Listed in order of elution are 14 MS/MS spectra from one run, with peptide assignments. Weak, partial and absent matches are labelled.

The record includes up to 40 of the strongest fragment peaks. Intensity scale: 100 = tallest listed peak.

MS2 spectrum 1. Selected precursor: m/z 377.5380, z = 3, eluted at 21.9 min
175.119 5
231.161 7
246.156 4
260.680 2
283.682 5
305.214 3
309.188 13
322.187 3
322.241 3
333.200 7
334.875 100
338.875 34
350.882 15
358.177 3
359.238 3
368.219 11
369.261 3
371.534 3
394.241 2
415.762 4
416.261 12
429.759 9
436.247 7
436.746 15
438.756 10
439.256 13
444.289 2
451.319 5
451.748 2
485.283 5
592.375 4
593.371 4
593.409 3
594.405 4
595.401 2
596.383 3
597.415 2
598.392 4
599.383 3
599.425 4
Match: [TMTpro]-RSS[Phospho]GLAR, probability 90%; alternatively [TMTpro]-RS[Phospho]SGLAR, probability 10%
These differ only in where the modification sits.
Identified fragments, assuming the first: 309.188 -> b3-98^2 | 416.261 -> y4 | 429.759 -> b6-98^2 | 231.161 -> b1^2 | 485.283 -> y5-98 | 175.119 -> y1 | 246.156 -> y2 | 305.214 -> whole tag | 359.238 -> y3 | 358.177 -> b3^2 | 371.534 -> prec-18^3 | 394.241 -> b5-98^2

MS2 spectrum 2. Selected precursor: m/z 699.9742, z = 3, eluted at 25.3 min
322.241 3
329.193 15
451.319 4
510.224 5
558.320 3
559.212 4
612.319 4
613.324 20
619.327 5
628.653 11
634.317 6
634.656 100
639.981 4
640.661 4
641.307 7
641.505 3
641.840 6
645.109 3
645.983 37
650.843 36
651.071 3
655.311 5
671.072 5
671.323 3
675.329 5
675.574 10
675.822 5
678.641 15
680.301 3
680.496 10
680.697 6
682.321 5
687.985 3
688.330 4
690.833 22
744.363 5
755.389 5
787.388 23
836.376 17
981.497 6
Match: [TMTpro]-M[Oxidation]VSQSQPGSRS[Phospho]GS[Phospho]PGR, probability 30%; alternatively [TMTpro]-M[Oxidation]VSQSQPGS[Phospho]RSGS[Phospho]PGR, probability 25%
These differ only in where the modification sits.
Identified fragments, assuming the first: 836.376 -> b13-98^2 | 678.641 -> prec-64^3 | 329.193 -> y3 | 981.497 -> b6 | 510.224 -> y10-98^2 | 559.212 -> y10^2

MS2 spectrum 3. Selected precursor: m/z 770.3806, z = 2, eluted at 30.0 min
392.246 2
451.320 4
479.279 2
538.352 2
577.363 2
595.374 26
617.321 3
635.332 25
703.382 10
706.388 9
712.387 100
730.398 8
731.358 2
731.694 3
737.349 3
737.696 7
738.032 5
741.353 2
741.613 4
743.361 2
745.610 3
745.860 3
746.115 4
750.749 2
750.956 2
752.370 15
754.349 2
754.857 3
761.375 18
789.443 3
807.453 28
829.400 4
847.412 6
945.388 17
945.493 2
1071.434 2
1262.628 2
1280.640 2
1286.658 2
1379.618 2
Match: [TMTpro]-SSSS[Phospho]PDGSK[TMTpro], probability 85%; alternatively [TMTpro]-SSS[Phospho]SPDGSK[TMTpro], probability 15%
These differ only in where the modification sits.
Identified fragments, assuming the first: 807.453 -> y5 | 595.374 -> y3 | 635.332 -> b4-98 | 761.375 -> prec-18^2 | 945.388 -> b6 | 847.412 -> b6-98 | 451.320 -> y1 | 789.443 -> y5-18 | 577.363 -> y3-18 | 392.246 -> b1 | 1071.434 -> b8-18 | 479.279 -> b2 | 538.352 -> y2

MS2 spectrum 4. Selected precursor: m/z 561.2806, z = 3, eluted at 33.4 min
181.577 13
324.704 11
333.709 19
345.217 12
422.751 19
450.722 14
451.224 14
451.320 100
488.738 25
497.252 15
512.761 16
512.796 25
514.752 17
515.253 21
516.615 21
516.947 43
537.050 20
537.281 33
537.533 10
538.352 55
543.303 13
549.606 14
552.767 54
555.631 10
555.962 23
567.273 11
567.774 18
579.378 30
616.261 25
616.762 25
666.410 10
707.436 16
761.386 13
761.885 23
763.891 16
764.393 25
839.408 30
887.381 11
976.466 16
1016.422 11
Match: [TMTpro]-ASS[Phospho]EGAEQSK[TMTpro], probability 50%; alternatively [TMTpro]-AS[Phospho]SEGAEQSK[TMTpro], probability 40%
These differ only in where the modification sits.
Identified fragments, assuming the first: 451.320 -> y1 | 538.352 -> y2 | 333.709 -> y3^2 | 324.704 -> y3-18^2 | 1016.422 -> b7 | 887.381 -> b6 | 666.410 -> y3

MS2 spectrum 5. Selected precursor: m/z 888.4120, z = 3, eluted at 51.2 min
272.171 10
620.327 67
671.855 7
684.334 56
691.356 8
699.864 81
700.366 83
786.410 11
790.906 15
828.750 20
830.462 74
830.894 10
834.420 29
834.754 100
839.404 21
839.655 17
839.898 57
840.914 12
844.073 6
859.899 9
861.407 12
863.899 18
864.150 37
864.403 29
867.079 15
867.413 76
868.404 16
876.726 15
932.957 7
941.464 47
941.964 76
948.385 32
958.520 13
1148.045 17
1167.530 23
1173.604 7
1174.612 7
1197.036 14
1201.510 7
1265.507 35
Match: [TMTpro]-M[Oxidation]YS[Phospho]PSPSDGPASQQPLPNHPR, probability 90%
Identified fragments: 700.366 -> y13^2 isotope | 699.864 -> y13^2 | 941.964 -> y18^2 isotope | 830.462 -> y7 | 620.327 -> y5 | 684.334 -> b3-98 | 941.464 -> y18^2 | 1265.507 -> b8 | 948.385 -> b5-18 | 1167.530 -> b8-98 | 867.079 -> prec-64^3 | 958.520 -> y8 | 840.914 -> y16-17^2 | 272.171 -> y2 | 691.356 -> y13-17^2 | 932.957 -> y18-17^2 | 1174.612 -> y10 isotope | 1173.604 -> y10 | 1201.510 -> b8-64

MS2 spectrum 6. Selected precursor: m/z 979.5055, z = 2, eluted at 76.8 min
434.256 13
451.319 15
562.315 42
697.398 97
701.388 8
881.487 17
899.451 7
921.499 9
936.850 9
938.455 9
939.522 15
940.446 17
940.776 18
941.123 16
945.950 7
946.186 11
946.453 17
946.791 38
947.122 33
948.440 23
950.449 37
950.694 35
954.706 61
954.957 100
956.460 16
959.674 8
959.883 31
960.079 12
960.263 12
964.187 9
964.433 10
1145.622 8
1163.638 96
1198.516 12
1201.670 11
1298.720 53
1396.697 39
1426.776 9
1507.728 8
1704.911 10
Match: [TMTpro]-EQPPPLQS[Phospho]PPQSLR, probability 90%
Identified fragments: 697.398 -> y6 | 1163.638 -> b8-98 | 1298.720 -> y12-98 | 562.315 -> b2 | 1396.697 -> y12 | 434.256 -> b1 | 1201.670 -> y11-98 | 1426.776 -> y13-98 | 1507.728 -> y13-17

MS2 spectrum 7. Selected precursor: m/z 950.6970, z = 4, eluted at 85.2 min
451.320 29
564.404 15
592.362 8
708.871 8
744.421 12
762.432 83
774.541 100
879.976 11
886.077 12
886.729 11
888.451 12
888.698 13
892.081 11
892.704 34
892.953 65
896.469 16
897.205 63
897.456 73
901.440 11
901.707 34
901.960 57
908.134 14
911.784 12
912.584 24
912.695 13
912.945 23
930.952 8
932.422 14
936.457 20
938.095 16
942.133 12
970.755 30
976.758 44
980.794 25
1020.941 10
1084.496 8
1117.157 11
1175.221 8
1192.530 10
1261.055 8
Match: [TMTpro]-TVSST[Phospho]PNSTAEEEAHDLTEHHNSS[Phospho]PLLK[TMTpro], probability 40%; alternatively [TMTpro]-TVSS[Phospho]TPNSTAEEEAHDLTEHHNSS[Phospho]PLLK[TMTpro], probability 35%; alternatively [TMTpro]-TVSST[Phospho]PNSTAEEEAHDLTEHHNS[Phospho]SPLLK[TMTpro], probability 5%
These differ only in where the modification sits.
Identified fragments, assuming the first: 774.541 -> y4 | 762.432 -> b5-98 | 451.320 -> y1 | 980.794 -> y23^3 | 564.404 -> y2 | 886.729 -> b21^3 | 1117.157 -> b27^3 | 1020.941 -> b16^2 | 1192.530 -> b19^2 | 1261.055 -> b20^2 | 592.362 -> b3 | 708.871 -> y9^2

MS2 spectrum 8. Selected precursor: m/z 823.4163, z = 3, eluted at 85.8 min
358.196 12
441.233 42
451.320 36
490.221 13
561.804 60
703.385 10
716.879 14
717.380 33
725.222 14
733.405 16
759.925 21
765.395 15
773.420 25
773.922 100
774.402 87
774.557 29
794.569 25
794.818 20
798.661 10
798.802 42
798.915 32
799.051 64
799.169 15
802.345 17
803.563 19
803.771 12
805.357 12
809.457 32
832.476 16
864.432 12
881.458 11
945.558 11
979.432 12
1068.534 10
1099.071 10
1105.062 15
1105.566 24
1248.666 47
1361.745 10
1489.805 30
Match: [TMTpro]-VEAEVLSTDIQPS[Phospho]PERGTR, probability 90%
Identified fragments: 561.804 -> y10-98^2 | 1248.666 -> b9 | 441.233 -> y8-98^2 | 1489.805 -> b11 | 832.476 -> b5 | 733.405 -> b4 | 490.221 -> y8^2 | 979.432 -> y8 | 358.196 -> y6^2 | 945.558 -> b6 | 881.458 -> y8-98 | 1068.534 -> b16^2 | 1361.745 -> b10

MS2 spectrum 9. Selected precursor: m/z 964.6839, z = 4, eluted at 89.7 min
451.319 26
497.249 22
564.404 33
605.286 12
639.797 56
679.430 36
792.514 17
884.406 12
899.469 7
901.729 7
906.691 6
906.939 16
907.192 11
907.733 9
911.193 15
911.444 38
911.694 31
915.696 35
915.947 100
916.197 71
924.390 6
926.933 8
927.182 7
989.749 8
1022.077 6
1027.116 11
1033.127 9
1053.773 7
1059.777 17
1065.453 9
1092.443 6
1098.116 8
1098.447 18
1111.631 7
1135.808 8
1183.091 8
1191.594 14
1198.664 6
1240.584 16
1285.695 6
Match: [TMTpro]-SSGGREDSES[Phospho]PGTQRSNS[Phospho]SEASSGDFLDLK[TMTpro], probability 25%; alternatively [TMTpro]-SSGGREDSES[Phospho]PGTQRSNSS[Phospho]EASSGDFLDLK[TMTpro], probability 25%; alternatively [TMTpro]-SSGGREDSES[Phospho]PGTQRS[Phospho]NSSEASSGDFLDLK[TMTpro], probability 25%; alternatively [TMTpro]-SSGGREDSES[Phospho]PGT[Phospho]QRSNSSEASSGDFLDLK[TMTpro], probability 10%
These differ only in where the modification sits.
Identified fragments, assuming the first: 639.797 -> b10-98^2 | 679.430 -> y3 | 915.696 -> b23^3 | 564.404 -> y2 | 451.319 -> y1 | 497.249 -> b7^2 | 1098.447 -> b28^3 isotope | 792.514 -> y4 | 1059.777 -> b27^3 | 1240.584 -> y20^2 | 1191.594 -> y20-98^2 | 605.286 -> b9^2 | 1098.116 -> b28^3 | 1135.808 -> b29^3 | 1111.631 -> y7 | 1285.695 -> y9 | 1022.077 -> b26^3 | 1198.664 -> y8

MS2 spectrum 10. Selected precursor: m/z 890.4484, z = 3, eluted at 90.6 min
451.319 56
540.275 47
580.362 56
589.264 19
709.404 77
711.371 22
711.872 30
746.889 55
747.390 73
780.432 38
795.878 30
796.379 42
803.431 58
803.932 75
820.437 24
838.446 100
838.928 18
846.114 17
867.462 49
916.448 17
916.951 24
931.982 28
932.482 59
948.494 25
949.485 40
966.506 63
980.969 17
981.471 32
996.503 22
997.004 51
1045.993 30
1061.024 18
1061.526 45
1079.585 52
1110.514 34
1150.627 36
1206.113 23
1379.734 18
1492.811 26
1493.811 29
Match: [TMTpro]-RSYSS[Phospho]PDITQALQEEEK[TMTpro], probability 75%; alternatively [TMTpro]-RSYS[Phospho]SPDITQALQEEEK[TMTpro], probability 15%; alternatively [TMTpro]-RS[Phospho]YSSPDITQALQEEEK[TMTpro], probability 10%
These differ only in where the modification sits.
Identified fragments, assuming the first: 838.446 -> y4 | 709.404 -> y3 | 803.932 -> b12-98^2 isotope | 747.390 -> b11-98^2 isotope | 966.506 -> y5 | 932.482 -> b14-98^2 isotope | 803.431 -> b12-98^2 | 451.319 -> y1 | 580.362 -> y2 | 746.889 -> b11-98^2 | 1079.585 -> y6 | 997.004 -> b15-98^2 isotope | 867.462 -> b5-98 | 540.275 -> b7-98^2 | 1061.526 -> b16-98^2 isotope | 796.379 -> b11^2 isotope | 949.485 -> y5-17 | 780.432 -> b4-18 | 1150.627 -> y7 | 981.471 -> b14^2 isotope | 795.878 -> b11^2 | 711.872 -> b10-98^2 isotope | 1493.811 -> y10 isotope | 931.982 -> b14-98^2 | 1492.811 -> y10 | 948.494 -> y5-18 | 916.951 -> b13^2 isotope | 820.437 -> y4-18 | 996.503 -> b15-98^2 | 711.371 -> b10-98^2 | 589.264 -> b7^2 | 1061.024 -> b16-98^2 | 1379.734 -> y9 | 980.969 -> b14^2 | 916.448 -> b13^2

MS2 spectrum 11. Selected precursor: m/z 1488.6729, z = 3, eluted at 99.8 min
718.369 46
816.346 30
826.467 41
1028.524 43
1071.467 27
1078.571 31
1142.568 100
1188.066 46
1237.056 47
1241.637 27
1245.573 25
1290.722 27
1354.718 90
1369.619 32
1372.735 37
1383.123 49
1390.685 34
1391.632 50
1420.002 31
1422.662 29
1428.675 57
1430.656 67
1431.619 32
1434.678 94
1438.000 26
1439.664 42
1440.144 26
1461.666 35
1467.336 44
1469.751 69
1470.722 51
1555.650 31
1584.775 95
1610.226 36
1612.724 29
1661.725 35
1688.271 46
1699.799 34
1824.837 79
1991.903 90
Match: [TMTpro]-QT[Phospho]SDSSVGVNHVSSTTSLGEDYEDDDLVNSDEVM[Oxidation]K[TMTpro], probability 45%; alternatively [TMTpro]-QTS[Phospho]DSSVGVNHVSSTTSLGEDYEDDDLVNSDEVM[Oxidation]K[TMTpro], probability 40%
These differ only in where the modification sits.
Identified fragments, assuming the first: 1142.568 -> y7 | 1584.775 -> y11 | 1991.903 -> y14 | 1354.718 -> y9 | 1824.837 -> y31^2 | 1469.751 -> y10 | 1391.632 -> y22^2 | 1237.056 -> b21^2 | 1188.066 -> b21-98^2 | 1688.271 -> y28^2 | 718.369 -> b4-98 | 1467.336 -> prec-64^3 | 1028.524 -> y6 | 826.467 -> y4 | 1610.226 -> y26^2 | 1661.725 -> b28^2 | 1699.799 -> y12 | 1431.619 -> b24-18^2 | 1555.650 -> b26^2 | 1078.571 -> y7-64 | 816.346 -> b4 | 1612.724 -> b28-98^2 | 1071.467 -> b7-18 | 1241.637 -> y8 | 1290.722 -> y9-64 | 1245.573 -> b9

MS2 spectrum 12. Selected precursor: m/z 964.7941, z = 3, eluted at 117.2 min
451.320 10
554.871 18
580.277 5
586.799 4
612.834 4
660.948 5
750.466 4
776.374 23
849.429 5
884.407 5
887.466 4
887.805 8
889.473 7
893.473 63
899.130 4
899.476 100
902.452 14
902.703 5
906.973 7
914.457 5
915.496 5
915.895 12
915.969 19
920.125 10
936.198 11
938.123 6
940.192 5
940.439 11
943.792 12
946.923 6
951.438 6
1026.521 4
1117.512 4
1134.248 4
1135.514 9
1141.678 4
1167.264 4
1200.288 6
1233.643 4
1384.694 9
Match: [TMTpro]-LTPSPDIIVLS[Phospho]DNEASS[Phospho]PRSSSR, probability 20%; alternatively [TMTpro]-LTPSPDIIVLS[Phospho]DNEASSPRSS[Phospho]SR, probability 5%; alternatively [TMTpro]-LTPSPDIIVLS[Phospho]DNEASSPRS[Phospho]SSR, probability 5%; alternatively [TMTpro]-LTPSPDIIVLS[Phospho]DNEASSPRSSS[Phospho]R, probability 5%
These differ only in where the modification sits.
Identified fragments, assuming the first: 940.439 -> y17-98^2 | 915.496 -> b6 | 580.277 -> y11-98^2 | 1141.678 -> b8

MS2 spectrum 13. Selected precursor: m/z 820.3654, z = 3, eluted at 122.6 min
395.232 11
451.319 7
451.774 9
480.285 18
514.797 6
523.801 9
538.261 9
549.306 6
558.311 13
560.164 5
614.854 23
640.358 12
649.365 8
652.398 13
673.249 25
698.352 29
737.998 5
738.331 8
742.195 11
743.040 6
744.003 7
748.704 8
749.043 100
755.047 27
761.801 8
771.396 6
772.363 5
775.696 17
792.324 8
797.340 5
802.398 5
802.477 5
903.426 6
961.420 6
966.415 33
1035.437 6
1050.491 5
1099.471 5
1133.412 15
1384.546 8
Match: [TMTpro]-VTFHIGSS[Phospho]IS[Phospho]PESDFESR, probability 60%; alternatively [TMTpro]-VTFHIGS[Phospho]SIS[Phospho]PESDFESR, probability 40%
These differ only in where the modification sits.
Identified fragments, assuming the first: 966.415 -> y8 | 698.352 -> b10-98^2 | 614.854 -> b9-98^2 | 480.285 -> b6^2 | 1133.412 -> y9 | 558.311 -> b8-98^2 | 652.398 -> b3 | 395.232 -> b4^2 | 538.261 -> y4 | 523.801 -> b7^2 | 451.774 -> b5^2 | 738.331 -> b10-18^2 | 514.797 -> b7-18^2 | 1035.437 -> y9-98 | 961.420 -> b14^2 | 1099.471 -> b16^2 | 1050.491 -> b16-98^2

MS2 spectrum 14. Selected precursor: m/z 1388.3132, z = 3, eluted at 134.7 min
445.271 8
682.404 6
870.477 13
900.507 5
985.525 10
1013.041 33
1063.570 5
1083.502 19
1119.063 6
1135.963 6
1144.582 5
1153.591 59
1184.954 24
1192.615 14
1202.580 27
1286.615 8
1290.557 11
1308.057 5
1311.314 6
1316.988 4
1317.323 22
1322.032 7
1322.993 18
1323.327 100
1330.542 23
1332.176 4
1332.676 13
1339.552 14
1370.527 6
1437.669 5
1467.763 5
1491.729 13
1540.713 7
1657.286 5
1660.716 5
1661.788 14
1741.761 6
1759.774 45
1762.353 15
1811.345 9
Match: [TMTpro]-AS[Phospho]PITNDGEDEFVPS[Phospho]DGLDK[TMTpro]DEYAFSSGK[TMTpro], probability 85%
Identified fragments: 1153.591 -> y16-98^2 | 1759.774 -> b13 | 1013.041 -> y13^2 | 1202.580 -> y16^2 | 1083.502 -> b7 | 1661.788 -> b13-98 | 1192.615 -> y8 | 1491.729 -> y22-98^2 | 870.477 -> y10^2 | 985.525 -> b7-98 | 1286.615 -> b10-98 | 445.271 -> b2-98 | 1540.713 -> y22^2 | 1741.761 -> b13-18 | 682.404 -> y4 | 900.507 -> y6 | 1660.716 -> b12 | 1063.570 -> y7

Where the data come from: Source organism: Mus musculus. The study asks how the Parkinson's disease-linked LRRK2 G2019S variant, and a kinase-dead D1994A mutant, change LRRK2 substrate phosphorylation in mouse bone marrow-derived macrophages after lysosomal damage. Wild-type and mutant macrophages, untreated or treated with LLOMe, were compared by TMTpro 16-plex proteomics and phosphoproteomics with four replicates per condition. Cells lysed in urea buffer, reduced, alkylated, digested with LysC and trypsin, TMTpro 16-plex labelled and pooled. Phosphopeptides enriched by sequential metal oxide affinity chromatography (SMOAC), basic reversed-phase fractionated, analysed on an Orbitrap Eclipse with HCD MS2 or SPS MS3. Recorded for this sample: material: bone marrow-derived macrophages. Digestion of the proteins employed trypsin. Instrument: Orbitrap Eclipse, CID.